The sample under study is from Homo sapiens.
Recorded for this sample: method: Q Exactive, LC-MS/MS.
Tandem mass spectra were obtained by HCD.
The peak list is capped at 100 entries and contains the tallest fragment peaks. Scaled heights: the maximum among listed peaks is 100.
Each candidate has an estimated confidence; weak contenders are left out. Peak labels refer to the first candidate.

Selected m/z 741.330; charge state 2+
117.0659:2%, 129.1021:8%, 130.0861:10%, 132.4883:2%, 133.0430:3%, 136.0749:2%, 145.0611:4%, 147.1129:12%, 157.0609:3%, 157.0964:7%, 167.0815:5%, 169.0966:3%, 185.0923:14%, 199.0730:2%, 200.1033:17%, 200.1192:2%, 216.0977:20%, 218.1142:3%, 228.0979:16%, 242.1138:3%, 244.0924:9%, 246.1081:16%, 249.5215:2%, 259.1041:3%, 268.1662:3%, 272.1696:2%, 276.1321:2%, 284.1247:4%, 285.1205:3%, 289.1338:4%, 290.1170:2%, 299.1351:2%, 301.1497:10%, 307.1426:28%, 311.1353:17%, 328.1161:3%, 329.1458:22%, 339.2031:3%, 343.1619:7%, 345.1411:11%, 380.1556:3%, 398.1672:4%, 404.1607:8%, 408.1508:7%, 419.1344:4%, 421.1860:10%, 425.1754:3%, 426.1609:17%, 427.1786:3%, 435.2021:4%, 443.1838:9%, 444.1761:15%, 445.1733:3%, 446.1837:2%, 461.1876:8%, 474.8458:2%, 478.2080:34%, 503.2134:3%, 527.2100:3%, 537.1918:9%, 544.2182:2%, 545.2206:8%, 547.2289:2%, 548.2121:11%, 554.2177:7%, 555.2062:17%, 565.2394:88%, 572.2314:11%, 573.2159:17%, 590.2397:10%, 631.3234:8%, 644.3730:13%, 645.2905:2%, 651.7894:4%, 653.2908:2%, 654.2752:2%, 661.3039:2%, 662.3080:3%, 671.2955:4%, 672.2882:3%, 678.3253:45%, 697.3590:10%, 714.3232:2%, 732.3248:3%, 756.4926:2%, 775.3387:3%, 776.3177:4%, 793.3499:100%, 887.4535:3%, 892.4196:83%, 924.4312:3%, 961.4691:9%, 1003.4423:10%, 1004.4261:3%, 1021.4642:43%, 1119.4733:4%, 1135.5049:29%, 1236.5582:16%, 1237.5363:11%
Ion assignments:
117.0659	a2
129.1021	y1-H2O
130.0861	y1-NH3
133.0430	immonium C(cam)
145.0611	b2
147.1129	y1
216.0977	int(TN)
218.1142	a3
228.0979	b3-H2O
244.0924	int(NE)
246.1081	b3
259.1041	int(SGN)
289.1338	y2-H2O
290.1170	y2-NH3
307.1426	y2
329.1458	b4-H2O
343.1619	int(NEV)
345.1411	int(TNE)
404.1607	y3-NH3
419.1344	int(SGNC(cam))
421.1860	y3
443.1838	b5-H2O
444.1761	b5-NH3
478.2080	y4
547.2289	y5-H2O
548.2121	y5-NH3
565.2394	y5
572.2314	b6-H2O
573.2159	b6-NH3
590.2397	b6
661.3039	y6-NH3
671.2955	b7-H2O
672.2882	b7-NH3
678.3253	y6
732.3248	p-H2O++
775.3387	y7-H2O
776.3177	y7-NH3
793.3499	y7
892.4196	y8
1003.4423	y9-H2O
1004.4261	y9-NH3
1021.4642	y9
1135.5049	y10
1236.5582	y11
Likeliest peptide: SGTTNEVDISGNC(cam)K
ID confidence: confident
Next best: none close
Bond coverage: 12 of 13
Species: Homo sapiens
Precursor neutral mass: 1480.645 Da